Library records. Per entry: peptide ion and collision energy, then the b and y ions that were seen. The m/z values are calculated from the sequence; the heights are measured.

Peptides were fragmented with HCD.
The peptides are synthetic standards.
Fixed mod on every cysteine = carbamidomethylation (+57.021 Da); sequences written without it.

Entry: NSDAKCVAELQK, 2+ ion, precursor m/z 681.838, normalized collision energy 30
147.11 21 y1
275.17 17 y2
388.26 24 y3
488.27 4 y8^2
516.24 22 b5
517.30 20 y4
523.79 7 y9^2
581.30 11 y10^2
588.34 43 y5
624.82 34 y11^2
676.27 7 b6
687.40 30 y6
775.34 8 b7
846.38 6 b8
847.43 100 y7
975.42 11 b9
1088.50 7 b10
1161.59 2 y10
1216.56 4 b11

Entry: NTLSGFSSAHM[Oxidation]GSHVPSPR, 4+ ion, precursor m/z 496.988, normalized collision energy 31
175.12 4 y1
216.10 19 b2
228.63 10 y4^2
272.17 4 y2
278.17 1 y5^2
329.18 4 b3
359.20 3 y3
418.72 1 y8^2
455.88 5 y13^3
456.26 100 y4
492.24 4 y9^2
504.91 6 y14^3
523.91 10 y15^3
552.92 17 y16^3
555.32 9 y5
560.77 10 y10^2
590.62 2 y17^3
596.29 6 y11^2
639.80 13 y12^2
683.32 24 y13^2
692.38 3 y6
756.85 5 y14^2
785.36 12 y15^2
828.88 13 y16^2
836.44 6 y8
983.47 2 y9

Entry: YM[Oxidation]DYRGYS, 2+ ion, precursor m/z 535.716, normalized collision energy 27
106.05 6 y1
269.11 2 y2
311.11 14 b2
373.15 1 b5^2
401.66 3 b6^2
426.13 6 b3
454.18 9 y7^2
482.24 5 y4
483.19 8 b7^2
645.30 23 y5
745.30 3 b5
760.33 100 y6
802.32 6 b6
907.36 35 y7
965.38 6 b7

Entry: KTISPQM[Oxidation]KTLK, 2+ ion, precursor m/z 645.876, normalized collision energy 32
147.11 32 y1
230.15 31 b2
260.20 25 y2
343.23 25 b3
361.24 18 y3
430.27 28 b4
431.25 25 y7^2
474.76 20 y8^2
489.34 9 y4
516.28 12 b9^2
531.30 15 y9^2
572.82 25 b10^2
581.83 37 y10^2
636.37 6 y5
802.41 17 b7
861.49 100 y7
930.51 18 b8
948.52 92 y8
1061.60 58 y9
1144.64 20 b10
1162.65 48 y10

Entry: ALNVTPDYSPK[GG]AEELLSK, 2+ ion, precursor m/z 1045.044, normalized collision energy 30
147.11 4 y1
185.13 20 b2
234.14 17 y2
299.17 100 b3
347.23 11 y3
398.24 39 b4
460.31 7 y4
499.29 41 b5
564.82 9 y9^2
589.36 9 y5
689.86 4 y11^2
718.40 9 y6
789.44 16 y7
795.90 49 y13^2
846.43 28 y14^2
874.43 2 b8
961.46 3 b9
1031.57 3 y8
1128.63 48 y9
1215.66 26 y10
1378.72 13 y11
1493.75 6 y12
1590.80 92 y13
1691.85 15 y14

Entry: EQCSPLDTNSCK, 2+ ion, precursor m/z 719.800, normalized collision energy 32
147.11 8 y1
258.11 15 b2
307.14 8 y2
394.18 11 y3
418.14 4 b3
467.72 15 y8^2
508.22 14 y4
609.27 24 y5
724.29 35 y6
837.38 9 y7
934.43 100 y8
1021.46 29 y9
1181.49 27 y10

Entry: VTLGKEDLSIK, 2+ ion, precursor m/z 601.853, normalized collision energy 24
147.11 20 y1
201.12 34 b2
260.20 8 y2
347.23 6 y3
371.23 6 b4
445.25 7 y8^2
460.31 39 y4
499.32 3 b5
501.80 100 y9^2
552.32 64 y10^2
575.34 7 y5
628.37 4 b6
704.38 24 y6
743.39 38 b7
832.48 12 y7
856.48 9 b8
889.50 63 y8
943.51 14 b9
1002.58 49 y9
1056.59 21 b10
1103.63 7 y10

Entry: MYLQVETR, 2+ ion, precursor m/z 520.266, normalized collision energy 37
175.12 25 y1
276.17 48 y2
295.11 33 b2
316.67 2 y5^2
405.21 17 y3
408.20 4 b3
504.28 39 y4
632.34 60 y5
745.42 100 y6
865.41 1 b7
908.48 32 y7

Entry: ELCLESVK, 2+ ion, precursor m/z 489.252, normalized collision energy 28
147.11 22 y1
243.13 14 b2
246.18 8 y2
333.21 43 y3
368.19 60 y6^2
403.16 10 b3
424.73 7 y7^2
462.26 73 y4
575.34 86 y5
735.37 100 y6
848.45 3 y7

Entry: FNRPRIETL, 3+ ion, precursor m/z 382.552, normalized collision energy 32
132.10 35 y1
233.15 3 y2
262.12 5 b2
336.19 57 b5^2
392.73 12 b6^2
418.22 14 b3
457.25 100 b7^2
499.79 8 y8^2
507.78 15 b8^2

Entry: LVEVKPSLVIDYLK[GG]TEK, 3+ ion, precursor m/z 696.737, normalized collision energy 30
147.11 20 y1
213.16 45 b2
342.20 23 b3
377.20 21 y3
433.77 5 b8^2
441.27 14 b4
448.25 13 y6^2
562.30 14 y8^2
597.36 5 b11^2
619.34 49 y4
732.43 40 y5
735.43 11 b13^2
753.45 24 b7
760.42 12 y12^2
824.47 16 y13^2
866.53 57 b8
874.00 10 y14^2
895.49 42 y6
938.52 39 y15^2
965.60 52 b9
988.06 16 y16^2
1010.52 100 y7
1123.60 42 y8
1193.71 12 b11
1222.67 9 y9
1519.84 15 y12

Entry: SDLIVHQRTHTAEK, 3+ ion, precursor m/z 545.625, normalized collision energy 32
147.11 11 y1
203.07 24 b2
276.16 5 y2
316.15 36 b3
347.19 6 y3
421.73 3 y7^2
429.23 7 b4
448.24 7 y4
485.76 11 y8^2
528.30 2 b5
554.29 55 y9^2
585.30 2 y5
594.32 2 b10^2
603.82 100 y10^2
644.84 3 b11^2
660.36 72 y11^2
665.36 3 b6
680.36 3 b12^2
686.35 2 y6
716.90 47 y12^2
744.88 10 b13^2
774.42 14 y13^2
842.45 3 y7
970.51 6 y8
1107.57 4 y9